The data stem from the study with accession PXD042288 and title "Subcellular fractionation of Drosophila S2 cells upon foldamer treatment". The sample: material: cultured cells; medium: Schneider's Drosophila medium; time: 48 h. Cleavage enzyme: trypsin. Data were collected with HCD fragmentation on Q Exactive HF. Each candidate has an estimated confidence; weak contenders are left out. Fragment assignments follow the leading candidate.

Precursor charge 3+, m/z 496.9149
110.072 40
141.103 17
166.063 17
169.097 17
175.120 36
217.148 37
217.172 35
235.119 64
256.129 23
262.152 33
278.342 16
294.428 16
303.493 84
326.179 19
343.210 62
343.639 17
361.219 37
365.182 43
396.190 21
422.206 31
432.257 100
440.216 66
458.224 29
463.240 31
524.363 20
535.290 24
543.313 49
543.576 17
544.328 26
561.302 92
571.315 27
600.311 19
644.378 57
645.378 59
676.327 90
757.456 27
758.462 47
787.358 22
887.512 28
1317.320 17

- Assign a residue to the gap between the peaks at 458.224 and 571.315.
  The observed gap, 113.091, agrees with the residue mass of leucine or isoleucine (L/I), 113.084.

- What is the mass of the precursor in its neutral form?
  First m/z − 1.00728, then × 3: 1487.723 Da.

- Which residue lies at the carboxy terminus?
  R, arginine.

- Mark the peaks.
  a2 at 141.103, b2 at 169.097, y1 at 175.120, b3 at 256.129, y2 at 262.152, y3-H2O at 343.210, y3 at 361.219, y4 at 432.257, b5-H2O at 440.216, b5 at 458.224, a6 at 543.313, y5 at 561.302, b6 at 571.315, y6 at 676.327, y7-NH3 at 787.358

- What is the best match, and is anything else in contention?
  #1 PASTTLNQDEAVSR, 0.99

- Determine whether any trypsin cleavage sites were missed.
  None.

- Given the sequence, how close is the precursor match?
  That is an error of +0.9 ppm, since the calculated m/z is 496.9145.

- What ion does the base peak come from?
  Peak m/z 432.257 -> y4: the last 4 residues (AVSR), charge 1+.